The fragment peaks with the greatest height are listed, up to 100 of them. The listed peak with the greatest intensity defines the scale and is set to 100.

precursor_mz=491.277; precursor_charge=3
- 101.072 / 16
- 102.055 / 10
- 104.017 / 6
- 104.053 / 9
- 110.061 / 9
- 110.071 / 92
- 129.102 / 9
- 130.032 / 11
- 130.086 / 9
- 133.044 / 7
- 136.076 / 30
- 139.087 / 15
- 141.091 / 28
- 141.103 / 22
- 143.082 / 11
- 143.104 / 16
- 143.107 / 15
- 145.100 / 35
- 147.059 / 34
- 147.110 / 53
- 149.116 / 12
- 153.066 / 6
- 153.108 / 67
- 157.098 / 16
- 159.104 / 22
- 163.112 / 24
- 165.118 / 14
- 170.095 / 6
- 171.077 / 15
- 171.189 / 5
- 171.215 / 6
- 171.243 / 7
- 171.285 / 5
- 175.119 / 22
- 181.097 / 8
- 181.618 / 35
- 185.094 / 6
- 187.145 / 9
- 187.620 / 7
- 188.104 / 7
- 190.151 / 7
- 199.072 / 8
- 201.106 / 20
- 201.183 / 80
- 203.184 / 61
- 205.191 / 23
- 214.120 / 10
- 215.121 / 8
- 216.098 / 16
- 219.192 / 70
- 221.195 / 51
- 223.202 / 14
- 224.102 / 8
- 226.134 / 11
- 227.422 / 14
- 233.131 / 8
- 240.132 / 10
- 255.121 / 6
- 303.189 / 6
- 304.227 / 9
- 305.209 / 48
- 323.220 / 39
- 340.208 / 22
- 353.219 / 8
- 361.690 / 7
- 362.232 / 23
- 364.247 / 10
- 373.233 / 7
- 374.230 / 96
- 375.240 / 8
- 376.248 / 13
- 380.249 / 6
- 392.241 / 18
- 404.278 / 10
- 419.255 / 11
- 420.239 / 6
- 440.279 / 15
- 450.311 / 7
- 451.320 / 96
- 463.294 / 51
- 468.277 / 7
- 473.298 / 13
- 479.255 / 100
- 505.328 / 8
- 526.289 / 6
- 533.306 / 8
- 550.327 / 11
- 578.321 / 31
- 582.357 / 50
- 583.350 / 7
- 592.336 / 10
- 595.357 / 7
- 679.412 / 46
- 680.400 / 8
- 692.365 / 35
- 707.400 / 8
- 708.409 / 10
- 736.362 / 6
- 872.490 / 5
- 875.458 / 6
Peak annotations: y1 +K(+304.21) (451.320), y2 +M (582.357), y3 +P (679.412), y3^2 (340.208), b1 +(+304.21)-C(+71.04) (479.255), b2 +V (578.321), b3 +N (692.365), a2 (550.327), M immonium (104.053)
Candidate: (+304.21)-C(+71.04)VNTPMK(+304.21) (probable)
PTMs: an iTRAQ 8-plex tag on the N-terminus, propionamide on C1 and an iTRAQ 8-plex tag on K7; Chemical formula: C49[13C]14H110N16[15N]2O17S2; Species: Capra hircus

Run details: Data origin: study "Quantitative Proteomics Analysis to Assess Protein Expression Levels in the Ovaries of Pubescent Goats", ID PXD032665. The sample comes from Capra hircus. The sample: strain: Anhui white goat; material: ovary; itraq mix: prepubertal and pubertal ovaries. Digestion: trypsin. The mass spectrometer was Q Exactive HF.